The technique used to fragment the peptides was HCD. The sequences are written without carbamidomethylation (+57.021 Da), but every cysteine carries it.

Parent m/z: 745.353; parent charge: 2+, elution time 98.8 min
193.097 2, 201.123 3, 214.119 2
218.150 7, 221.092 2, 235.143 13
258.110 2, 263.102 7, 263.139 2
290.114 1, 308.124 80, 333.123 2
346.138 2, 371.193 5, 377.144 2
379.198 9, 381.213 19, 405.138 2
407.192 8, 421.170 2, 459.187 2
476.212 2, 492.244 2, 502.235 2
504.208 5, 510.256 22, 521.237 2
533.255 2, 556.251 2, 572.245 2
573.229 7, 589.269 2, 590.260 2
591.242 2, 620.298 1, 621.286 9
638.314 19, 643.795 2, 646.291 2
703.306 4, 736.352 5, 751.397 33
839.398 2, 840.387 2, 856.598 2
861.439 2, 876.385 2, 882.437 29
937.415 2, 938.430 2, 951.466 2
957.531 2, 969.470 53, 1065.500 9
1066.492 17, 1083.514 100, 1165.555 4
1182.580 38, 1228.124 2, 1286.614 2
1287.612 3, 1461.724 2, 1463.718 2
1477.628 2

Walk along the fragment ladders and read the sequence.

The 2+ precursor at m/z 745.353 corresponds to a neutral mass of 1488.691 Da.

y ions, from the C-terminus, starting at water plus a proton (19.018):
y2 218.150: +199.132 = a gap that fits A + K (order open)
y3 381.213: +163.063 = Y
y4 510.256: +129.043 = E
y5 638.314: +128.058 = Q
y6 751.397: +113.083 = L/I
y7 882.437: +131.040 = M
y8 969.470: +87.033 = S
y9 1083.514: +114.044 = N
y10 1182.580: +99.066 = V
From the last y ion to the intact peptide (MH+): 307.12 = a gap that fits C(+57.02) + F (order open)

b series from the N-terminal end, starting value H+ (1.007):
b? 308.124: +307.117 = a gap that fits C(+57.02) + F (order open)
b? 407.192: +99.068 = V
b? 521.237: +114.045 = N

So far the sequence reads [307.117 Da]VNSMLQEY[199.132 Da], with masses in place of the unread parts. Mass does not tell L from I, so L stands for either.

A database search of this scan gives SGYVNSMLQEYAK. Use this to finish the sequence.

The gap of 307.117 is SGY, calculated 307.117.
The gap of 199.132 is AK, calculated 199.132.
Its calculated mass is 1488.692 Da, and the precursor gives 1488.691.

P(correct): 0.99
Explained peaks: 193.097 int(GY-CO), 201.123 y2-NH3, 214.119 int(VN), 218.150 y2, 221.092 int(GY), 235.143 int(YV-CO), 258.110 int(QE), 263.139 int(YV), 290.114 b3-H2O, 308.124 b3, 333.123 int(NSM), 371.193 int(LQE), 379.198 a4, 381.213 y3, 407.192 b4, 421.170 int(QEY), 492.244 y4-H2O, 502.235 int(MLQE), 504.208 b5-NH3, 510.256 y4, 521.237 b5, 533.255 y9-H2O 2+, 590.260 b6-H2O, 591.242 b6-NH3, 620.298 y5-H2O, 621.286 y5-NH3, 638.314 y5, 736.352 parent-H2O 2+, 751.397 y6, 882.437 y7, 951.466 y8-H2O, 969.470 y8, 1065.500 y9-H2O, 1066.492 y9-NH3, 1083.514 y9, 1165.555 y10-NH3, 1182.580 y10